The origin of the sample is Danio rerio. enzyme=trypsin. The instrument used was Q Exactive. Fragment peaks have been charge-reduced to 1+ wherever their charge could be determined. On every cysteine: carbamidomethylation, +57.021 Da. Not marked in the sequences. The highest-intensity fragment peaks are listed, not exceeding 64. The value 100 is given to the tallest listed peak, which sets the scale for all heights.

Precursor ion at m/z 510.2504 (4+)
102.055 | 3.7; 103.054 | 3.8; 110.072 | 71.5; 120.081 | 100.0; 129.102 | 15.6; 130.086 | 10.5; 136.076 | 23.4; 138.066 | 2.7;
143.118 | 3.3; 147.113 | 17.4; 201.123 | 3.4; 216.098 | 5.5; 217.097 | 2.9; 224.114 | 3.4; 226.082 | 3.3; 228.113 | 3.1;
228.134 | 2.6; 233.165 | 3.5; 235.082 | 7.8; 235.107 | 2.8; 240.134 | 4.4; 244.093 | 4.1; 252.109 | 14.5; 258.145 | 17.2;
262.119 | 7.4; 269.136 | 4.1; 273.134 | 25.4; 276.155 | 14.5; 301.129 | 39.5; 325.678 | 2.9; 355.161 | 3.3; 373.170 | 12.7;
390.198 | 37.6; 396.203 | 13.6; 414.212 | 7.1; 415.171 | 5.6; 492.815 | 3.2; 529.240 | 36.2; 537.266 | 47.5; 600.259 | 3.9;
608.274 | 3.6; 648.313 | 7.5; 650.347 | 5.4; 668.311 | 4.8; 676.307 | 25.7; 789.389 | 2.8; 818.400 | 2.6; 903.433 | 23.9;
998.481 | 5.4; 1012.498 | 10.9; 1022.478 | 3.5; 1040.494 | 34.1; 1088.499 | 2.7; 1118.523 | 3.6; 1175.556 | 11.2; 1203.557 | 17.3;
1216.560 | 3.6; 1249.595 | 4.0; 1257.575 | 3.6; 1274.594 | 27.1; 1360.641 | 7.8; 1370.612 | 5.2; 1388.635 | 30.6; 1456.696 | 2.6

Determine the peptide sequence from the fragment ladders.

At charge 4+, a precursor m/z of 510.2504 gives a neutral mass of 2036.972 Da.

y ions, from the C-terminus, starting at water plus a proton (19.018):
y1 147.113: +128.095 = K
y2 276.155: +129.042 = E
y3 390.198: +114.043 = N
y4 537.266: +147.068 = F
y5 650.347: +113.081 = L/I
y(n) 1249.595: +599.248 = a stretch of undetermined residues
Delta (MH+ - last y): 788.38 = a stretch of undetermined residues

The b ladder begins at 1.007 (a proton) and is read from the N-terminus:
b2 301.129: +300.122 = a gap, perhaps H + Y, or N + W
b3 414.212: +113.083 = L/I
b4 529.240: +115.028 = D
b5 676.307: +147.067 = F
b6 789.389: +113.082 = L/I
b7 903.433: +114.044 = N
b8 1040.494: +137.061 = H
b9 1203.557: +163.063 = Y
b10 1274.594: +71.037 = A
b11 1388.635: +114.041 = N

Sequence with mass gaps: [gap 300.122]LDFLNHYANLFNEK. Mass does not tell L from I, so L stands for either.

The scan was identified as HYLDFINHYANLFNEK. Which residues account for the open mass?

HY weighs 300.122, for the gap of 300.122.
The whole peptide comes to 2036.974 Da, against 2036.972 measured.

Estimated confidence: 0.99
Assigned peaks: 147.113: y(1); 276.155: y(2); 390.198: y(3); 537.266: y(4); 269.136: y(4)^2+; 650.347: y(5); 325.678: y(5)^2+; 1249.595: y(10); 301.129: b(2); 414.212: b(3); 529.240: b(4); 676.307: b(5); 789.389: b(6); 903.433: b(7); 1040.494: b(8); 1203.557: b(9); 1274.594: b(10); 1388.635: b(11); 129.102: y(1)-H2O; 130.086: y(1)-NH3; 258.145: y(2)-H2O; 373.170: y(3)-NH3; 818.400: y(7)-NH3; 1118.523: y(9)-NH3; 396.203: b(3)-H2O; 1022.478: b(8)-H2O; 1257.575: b(10)-NH3; 273.134: a(2); 648.313: a(5); 1012.498: a(8); 1175.556: a(9); 1360.641: a(11); 216.098: NE-CO internal; 224.114: NH-CO internal; 226.082: NE-H2O internal; 228.134: IN internal; 235.107: YA internal; 244.093: NE internal; 252.109: NH internal; 262.119: FN internal; 415.171: NHY internal; 102.055: Imm-E; 110.072: Imm-H; 120.081: Imm-F; 136.076: Imm-Y